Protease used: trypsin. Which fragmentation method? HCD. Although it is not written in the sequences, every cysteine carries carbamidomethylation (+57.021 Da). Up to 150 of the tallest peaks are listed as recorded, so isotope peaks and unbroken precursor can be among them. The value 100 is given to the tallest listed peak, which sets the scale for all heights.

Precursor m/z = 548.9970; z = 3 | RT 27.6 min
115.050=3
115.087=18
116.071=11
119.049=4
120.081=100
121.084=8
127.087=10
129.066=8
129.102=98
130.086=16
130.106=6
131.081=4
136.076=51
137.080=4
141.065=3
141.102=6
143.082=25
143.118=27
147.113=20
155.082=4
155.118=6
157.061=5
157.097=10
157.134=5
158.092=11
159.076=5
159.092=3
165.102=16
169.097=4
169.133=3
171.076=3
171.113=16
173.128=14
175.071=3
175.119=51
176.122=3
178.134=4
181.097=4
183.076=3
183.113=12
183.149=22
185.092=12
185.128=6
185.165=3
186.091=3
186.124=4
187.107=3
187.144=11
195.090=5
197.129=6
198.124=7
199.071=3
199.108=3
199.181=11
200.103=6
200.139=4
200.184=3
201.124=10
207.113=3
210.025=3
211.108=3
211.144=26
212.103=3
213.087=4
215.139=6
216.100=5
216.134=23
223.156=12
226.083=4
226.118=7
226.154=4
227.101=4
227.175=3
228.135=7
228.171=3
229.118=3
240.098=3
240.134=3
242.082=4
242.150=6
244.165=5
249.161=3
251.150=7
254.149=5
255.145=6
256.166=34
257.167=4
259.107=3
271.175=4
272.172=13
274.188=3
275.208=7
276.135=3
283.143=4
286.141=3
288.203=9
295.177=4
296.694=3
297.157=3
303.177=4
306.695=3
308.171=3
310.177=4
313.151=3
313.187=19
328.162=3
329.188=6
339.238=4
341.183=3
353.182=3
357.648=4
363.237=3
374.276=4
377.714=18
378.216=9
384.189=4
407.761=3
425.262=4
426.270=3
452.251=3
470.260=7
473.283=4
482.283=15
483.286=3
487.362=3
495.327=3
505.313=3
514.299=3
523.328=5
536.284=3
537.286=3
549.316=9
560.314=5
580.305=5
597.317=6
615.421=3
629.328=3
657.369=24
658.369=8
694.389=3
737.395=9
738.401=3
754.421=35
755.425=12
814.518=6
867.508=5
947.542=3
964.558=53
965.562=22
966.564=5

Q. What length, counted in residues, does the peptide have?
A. It contains 16 residues.

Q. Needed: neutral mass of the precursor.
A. 1643.969 Da, which is the difference m/z − 1.00728 multiplied by 3.

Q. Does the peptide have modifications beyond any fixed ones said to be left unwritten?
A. No modifications to list.

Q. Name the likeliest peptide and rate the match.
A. AALLPSKPLPPSQAVR, 0.99

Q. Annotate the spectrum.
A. {"115.09": "a2", "143.08": "b2", "158.09": "y1-NH3", "175.12": "y1", "176.12": "y1 M+1", "228.17": "a3", "256.17": "b3", "257.17": "b3 M+1", "274.19": "y2", "295.18": "PSK-H2O internal", "313.15": "PSQ internal", "313.19": "PSK internal", "329.19": "y6++", "339.24": "KPL internal", "377.71": "y7++", "378.22": "y7++ M+1", "384.19": "PSQA internal", "426.27": "LPSK internal", "473.28": "y4", "523.33": "PSKPL internal", "560.31": "y5", "580.31": "PPSQAV internal", "657.37": "y6", "658.37": "y6 M+1", "737.40": "y7-NH3", "738.40": "y7-NH3 M+1", "754.42": "y7", "755.43": "y7 M+1", "867.51": "y8", "964.56": "y9", "965.56": "y9 M+1", "966.56": "y9 M+2"}

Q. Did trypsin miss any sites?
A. Zero.

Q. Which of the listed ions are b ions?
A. b2 and b3.